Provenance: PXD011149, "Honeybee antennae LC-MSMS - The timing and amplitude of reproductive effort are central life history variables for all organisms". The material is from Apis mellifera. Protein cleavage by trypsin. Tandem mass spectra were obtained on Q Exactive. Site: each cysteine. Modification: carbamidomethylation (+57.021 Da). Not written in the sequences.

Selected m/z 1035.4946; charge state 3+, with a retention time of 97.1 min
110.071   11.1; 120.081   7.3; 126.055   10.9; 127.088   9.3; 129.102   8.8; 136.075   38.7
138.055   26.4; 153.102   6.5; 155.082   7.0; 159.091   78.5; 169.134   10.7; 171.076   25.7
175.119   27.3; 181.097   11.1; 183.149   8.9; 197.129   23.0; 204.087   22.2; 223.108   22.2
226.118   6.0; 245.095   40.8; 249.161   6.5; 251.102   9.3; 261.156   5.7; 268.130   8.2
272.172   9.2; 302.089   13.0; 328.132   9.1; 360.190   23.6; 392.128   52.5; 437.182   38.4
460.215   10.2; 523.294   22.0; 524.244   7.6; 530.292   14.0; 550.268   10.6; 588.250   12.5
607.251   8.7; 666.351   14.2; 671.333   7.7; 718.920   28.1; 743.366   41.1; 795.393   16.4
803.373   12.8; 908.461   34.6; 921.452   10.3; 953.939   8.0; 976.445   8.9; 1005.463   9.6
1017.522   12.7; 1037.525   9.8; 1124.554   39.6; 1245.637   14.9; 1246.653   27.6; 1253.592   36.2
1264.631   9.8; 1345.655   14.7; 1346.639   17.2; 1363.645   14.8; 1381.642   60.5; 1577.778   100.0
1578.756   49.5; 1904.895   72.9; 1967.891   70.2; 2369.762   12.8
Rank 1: SYWLSTTSPIPM[+15.9949]M[+15.9949]PVQESEIEQYISR (confidence 0.90)
Modifications: oxidation on M12 and oxidation on M13
Error: +3.3 ppm
Intensity explained: 47%
Backbone bonds with an ion: 11 of 25
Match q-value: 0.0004
Order not shown by the fragments: S1-Y2, S5-M13, P14-V15, E19-I20, Q22-S25
Peak annotations: 136.08: imm Y, 159.09: imm W, 175.12: y1, 223.11: a2, 251.10: b2, 392.13: internal PM[+15.9949]M[+15.9949], 437.18: b3, 550.27: b4, 588.25: internal PM[+15.9949]M[+15.9949]PV, 666.35: y5, 795.39: y6, 976.45: y16-17^2, 1005.46: b9-18, 1037.53: y8, 1124.55: y9, 1253.59: y10, 1363.65: y11-18, 1381.64: y11, 1577.78: y13, 1904.90: y16-64